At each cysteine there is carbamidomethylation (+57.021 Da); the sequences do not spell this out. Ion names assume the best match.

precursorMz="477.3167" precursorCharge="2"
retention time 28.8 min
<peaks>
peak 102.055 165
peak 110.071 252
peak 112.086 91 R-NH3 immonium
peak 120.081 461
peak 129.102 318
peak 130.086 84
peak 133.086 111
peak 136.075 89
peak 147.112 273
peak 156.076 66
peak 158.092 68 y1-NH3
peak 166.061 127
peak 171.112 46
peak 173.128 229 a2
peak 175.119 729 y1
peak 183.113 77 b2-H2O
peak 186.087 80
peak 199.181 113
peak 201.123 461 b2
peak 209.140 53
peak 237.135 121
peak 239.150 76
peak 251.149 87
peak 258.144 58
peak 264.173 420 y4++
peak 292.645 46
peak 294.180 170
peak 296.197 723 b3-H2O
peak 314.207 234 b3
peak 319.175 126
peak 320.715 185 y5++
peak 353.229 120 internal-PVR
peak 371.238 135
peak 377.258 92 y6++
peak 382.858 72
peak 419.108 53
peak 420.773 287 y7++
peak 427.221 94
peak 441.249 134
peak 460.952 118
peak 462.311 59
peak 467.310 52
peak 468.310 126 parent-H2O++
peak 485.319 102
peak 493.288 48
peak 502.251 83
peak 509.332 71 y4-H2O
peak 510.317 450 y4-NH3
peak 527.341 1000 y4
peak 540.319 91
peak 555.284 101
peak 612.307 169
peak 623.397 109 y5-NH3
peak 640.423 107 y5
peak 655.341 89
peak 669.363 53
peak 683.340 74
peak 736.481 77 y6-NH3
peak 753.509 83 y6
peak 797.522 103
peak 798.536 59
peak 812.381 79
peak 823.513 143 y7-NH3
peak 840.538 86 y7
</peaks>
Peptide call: LSLIPVRR
Probability correct: 98%
Other candidates: none found
Monoisotopic mass: 952.6182 Da | Mass error: +0.7 ppm | Intensity explained: 56% | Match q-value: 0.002 | Measured neutral mass: 952.619 Da | Residues whose order the peaks leave open: P5-R7

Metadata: For digestion, trypsin was used. Fragmentation: HCD.